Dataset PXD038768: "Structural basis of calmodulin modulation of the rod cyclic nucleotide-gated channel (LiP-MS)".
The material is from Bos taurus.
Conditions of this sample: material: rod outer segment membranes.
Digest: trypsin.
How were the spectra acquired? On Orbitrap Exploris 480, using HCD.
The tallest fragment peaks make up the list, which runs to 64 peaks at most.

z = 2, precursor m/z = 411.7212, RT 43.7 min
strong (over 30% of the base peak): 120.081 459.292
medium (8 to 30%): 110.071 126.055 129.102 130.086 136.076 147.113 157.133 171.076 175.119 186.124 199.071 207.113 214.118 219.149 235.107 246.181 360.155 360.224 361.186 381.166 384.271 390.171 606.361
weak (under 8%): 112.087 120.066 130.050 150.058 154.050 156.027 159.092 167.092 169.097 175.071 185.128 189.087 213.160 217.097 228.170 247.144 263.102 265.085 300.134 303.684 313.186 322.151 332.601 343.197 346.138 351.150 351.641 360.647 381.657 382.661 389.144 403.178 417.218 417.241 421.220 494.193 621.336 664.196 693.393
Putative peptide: ESFVNVK
Confidence: 0.99
Other contenders: none
Elemental formula: C37H59N9O12; Error: -0.6 ppm; Explained intensity: 61%; Bond coverage: 6 of 6; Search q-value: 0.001; Protein match: Ras-related protein Rab-35 (RAB35, A0AAA9TWE6); Location: 301-307; Observed mass: 821.428 Da; Residues the ladder does not order: none
Annotated peaks: 120.081 -> F immonium, 129.102 -> y1-H2O+, 130.086 -> y1-NH3+, 147.113 -> y1+, 186.124 -> int(VN-CO), 189.087 -> a2+, 199.071 -> b2-H2O+, 207.113 -> int(SF-CO), 214.118 -> int(VN), 217.097 -> int(SF-H2O), 219.149 -> int(FV-CO), 228.170 -> y2-H2O+, 235.107 -> int(SF), 246.181 -> y2+, 247.144 -> int(FV), 303.684 -> y5++, 313.186 -> int(VNV), 343.197 -> y3-NH3+, 346.138 -> b3-H2O+, 360.224 -> y3+, 361.186 -> int(FVN), 459.292 -> y4+, 606.361 -> y5+, 693.393 -> y6+